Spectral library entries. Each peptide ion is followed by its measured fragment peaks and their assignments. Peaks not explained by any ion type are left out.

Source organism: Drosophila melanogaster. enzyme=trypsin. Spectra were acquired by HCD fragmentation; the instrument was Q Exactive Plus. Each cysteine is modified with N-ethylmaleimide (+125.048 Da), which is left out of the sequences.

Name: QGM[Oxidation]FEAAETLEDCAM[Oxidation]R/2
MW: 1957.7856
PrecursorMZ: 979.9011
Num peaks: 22
175.12 308 y1
186.09 221 b2
277.12 218 internal FE
316.10 999 b3-NH3
333.12 297 b3
348.16 242 internal FEA
463.17 299 b4-NH3
592.21 400 b5-NH3
621.25 261 y4
663.25 452 b6-NH3
734.28 225 b7-NH3
736.28 315 y5
865.32 390 y6
970.89 820 parent-H2O^2+
1079.45 586 y8
1208.49 614 y9
1215.53 253 y10-CH4SO
1279.53 737 y10
1286.56 319 y11-CH4SO
1350.57 680 y11
1479.61 288 y12
1626.67 294 y13
Estimated probability: 99%